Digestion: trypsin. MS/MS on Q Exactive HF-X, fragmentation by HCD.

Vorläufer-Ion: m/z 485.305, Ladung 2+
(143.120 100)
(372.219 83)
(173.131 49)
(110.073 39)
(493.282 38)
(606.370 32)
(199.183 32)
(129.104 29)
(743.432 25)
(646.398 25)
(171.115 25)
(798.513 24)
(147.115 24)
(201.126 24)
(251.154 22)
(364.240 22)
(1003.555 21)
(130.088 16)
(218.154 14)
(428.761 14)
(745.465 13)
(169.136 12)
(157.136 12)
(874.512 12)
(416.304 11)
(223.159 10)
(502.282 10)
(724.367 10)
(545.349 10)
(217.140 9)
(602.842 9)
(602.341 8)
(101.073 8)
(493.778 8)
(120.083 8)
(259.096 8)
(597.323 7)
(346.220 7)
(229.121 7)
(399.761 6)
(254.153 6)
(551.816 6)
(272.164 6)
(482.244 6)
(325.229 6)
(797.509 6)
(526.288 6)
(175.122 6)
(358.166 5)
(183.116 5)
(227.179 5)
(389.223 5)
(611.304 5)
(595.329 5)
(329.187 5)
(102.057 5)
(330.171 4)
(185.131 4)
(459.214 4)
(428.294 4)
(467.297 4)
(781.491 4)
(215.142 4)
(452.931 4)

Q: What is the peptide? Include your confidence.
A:
1. LLHLFQAK (prob. 0.99)

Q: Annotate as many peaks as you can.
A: 147.115 (y1), 218.154 (y2), 493.282 (y4), 606.370 (y5), 743.432 (y6), 372.219 (y6 2+), 428.761 (y7 2+), 227.179 (b2), 364.240 (b3), 129.104 (y1-H2O), 130.088 (y1-NH3), 201.126 (y2-NH3), 329.187 (y3-NH3), 199.183 (a2), 223.159 (internal LH-CO), 251.154 (internal LH), 389.223 (internal LFQ), 526.288 (internal HLFQ), 101.073 (imm(Q)), 110.073 (imm(H)), 120.083 (imm(F))